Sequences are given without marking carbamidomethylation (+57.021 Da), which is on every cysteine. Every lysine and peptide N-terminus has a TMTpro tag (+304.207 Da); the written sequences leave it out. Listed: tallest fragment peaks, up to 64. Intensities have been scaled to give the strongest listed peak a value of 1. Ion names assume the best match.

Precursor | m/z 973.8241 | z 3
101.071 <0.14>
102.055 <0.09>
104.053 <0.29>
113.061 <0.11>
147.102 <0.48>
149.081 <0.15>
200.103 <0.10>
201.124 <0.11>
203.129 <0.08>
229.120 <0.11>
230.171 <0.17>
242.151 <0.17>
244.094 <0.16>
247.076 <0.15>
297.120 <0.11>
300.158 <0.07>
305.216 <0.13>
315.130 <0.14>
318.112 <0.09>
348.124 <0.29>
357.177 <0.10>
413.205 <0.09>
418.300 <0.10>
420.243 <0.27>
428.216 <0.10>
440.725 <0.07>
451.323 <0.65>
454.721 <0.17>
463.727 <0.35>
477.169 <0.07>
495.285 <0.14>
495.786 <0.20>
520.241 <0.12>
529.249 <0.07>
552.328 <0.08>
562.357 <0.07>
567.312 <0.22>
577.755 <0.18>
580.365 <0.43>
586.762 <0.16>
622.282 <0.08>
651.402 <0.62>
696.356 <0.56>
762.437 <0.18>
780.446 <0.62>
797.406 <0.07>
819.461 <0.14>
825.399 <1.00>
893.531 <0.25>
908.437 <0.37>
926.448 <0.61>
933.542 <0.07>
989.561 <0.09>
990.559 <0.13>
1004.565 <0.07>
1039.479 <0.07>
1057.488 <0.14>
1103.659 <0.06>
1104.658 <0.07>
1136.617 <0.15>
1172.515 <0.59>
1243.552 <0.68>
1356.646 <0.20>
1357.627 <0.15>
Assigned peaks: imm(Q) at 101.07, imm(E) at 102.06, imm(M) at 104.05, int(QA) at 200.10, int(DI-CO) at 201.12, int(DI) at 229.12, int(LQ) at 242.15, int(DQ) at 244.09, int(MD) at 247.08, int(DAL) at 300.16, tag ion at 305.22, int(QAD) at 315.13, int(MDA) at 318.11, int(TMD) at 348.12, int(IDQ) at 357.18, b1 at 420.24, int(DALQ) at 428.22, y1 at 451.32, int(ETMD) at 477.17, y2-H2O at 562.36, b2 at 567.31, y2 at 580.37, y3 at 651.40, b3 at 696.36, y4-H2O at 762.44, y4 at 780.45, a4 at 797.41, b4 at 825.40, y5 at 893.53, b5-H2O at 908.44, b5 at 926.45, y6-NH3 at 1004.57, b6-H2O at 1039.48, b6 at 1057.49, y7 at 1136.62, b7 at 1172.52, b8 at 1243.55, b9 at 1356.65
Proposed sequence: DFEETMDALQADIDQLEAEK - near certain
Modified residues: only the fixed ones | Intensity explained: 74% | Backbone bonds with an ion: 15 of 19 | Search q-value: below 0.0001 | Neutral mass: 2918.450 Da | Residues the ladder does not order: Q10-I13, D14-Q15

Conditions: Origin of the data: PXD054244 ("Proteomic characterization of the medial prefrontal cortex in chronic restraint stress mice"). Species of origin: Mus musculus. The peptides result from digestion with trypsin. Acquisition instrument: Orbitrap Fusion Lumos.